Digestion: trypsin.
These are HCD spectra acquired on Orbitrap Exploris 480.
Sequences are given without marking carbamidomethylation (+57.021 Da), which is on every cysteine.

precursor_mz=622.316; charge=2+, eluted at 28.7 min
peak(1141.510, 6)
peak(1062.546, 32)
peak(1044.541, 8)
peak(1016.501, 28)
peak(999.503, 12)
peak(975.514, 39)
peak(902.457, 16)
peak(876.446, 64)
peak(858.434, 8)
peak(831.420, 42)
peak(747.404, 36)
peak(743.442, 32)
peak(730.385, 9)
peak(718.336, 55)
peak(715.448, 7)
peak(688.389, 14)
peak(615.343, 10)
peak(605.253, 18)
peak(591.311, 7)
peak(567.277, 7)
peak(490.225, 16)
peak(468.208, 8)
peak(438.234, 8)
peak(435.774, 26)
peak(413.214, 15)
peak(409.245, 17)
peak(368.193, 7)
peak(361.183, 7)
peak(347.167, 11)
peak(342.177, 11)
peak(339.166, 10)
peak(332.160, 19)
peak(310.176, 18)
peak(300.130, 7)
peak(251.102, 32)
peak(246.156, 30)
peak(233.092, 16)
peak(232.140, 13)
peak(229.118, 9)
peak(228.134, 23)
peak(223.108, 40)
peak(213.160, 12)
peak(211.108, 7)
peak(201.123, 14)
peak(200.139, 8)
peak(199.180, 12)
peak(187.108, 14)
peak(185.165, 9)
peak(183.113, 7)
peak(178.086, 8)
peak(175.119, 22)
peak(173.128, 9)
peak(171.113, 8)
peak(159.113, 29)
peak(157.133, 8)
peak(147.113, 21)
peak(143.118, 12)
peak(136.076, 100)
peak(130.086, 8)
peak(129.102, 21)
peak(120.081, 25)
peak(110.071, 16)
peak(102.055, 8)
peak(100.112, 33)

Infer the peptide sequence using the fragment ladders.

For the precursor at m/z 622.316 in charge state 2+, the neutral mass is 1242.617 Da.

y-ion series, C-terminus onward, starting at 19.018 (water plus a proton):
y1 175.119: +156.101 = R
y ion 361.183: +186.064 = a gap, perhaps W, or A + D, or E + G
y ion 490.225: +129.042 = E
y ion 605.253: +115.028 = D
y ion 718.336: +113.083 = L/I
y ion 831.420: +113.084 = L/I
y ion 902.457: +71.037 = A
y ion 1016.501: +114.044 = N
From the end of the y ladder to the whole peptide (MH+): 227.12 = a gap, perhaps A + R, or L/I + N, or Q + V

b-ion ladder, read starting at the N-terminus, from a single proton (1.007):
b2 228.134: +227.127 = a gap, perhaps A + R, or L/I + N, or Q + V
b3 342.177: +114.043 = N
b4 413.214: +71.037 = A

Result: [227.127 Da]NALLDE[186.064 Da]R, incomplete where a mass is shown. Each L may be isoleucine.

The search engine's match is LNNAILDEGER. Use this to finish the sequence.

227.127: LN, 227.127 by calculation
186.064: GE, 186.064 by calculation
Its calculated mass is 1242.620 Da, and the precursor gives 1242.617.

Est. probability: 99%
What each peak is: immonium E 102.055; y1 175.119; a2 200.139; b2-NH3 211.108; b2 228.134; int. NNA 300.130; b3 342.177; y3 361.183; b4 413.214; y4 490.225; y5 605.253; y6 718.336; y7 831.420; y8 902.457; y9 1016.501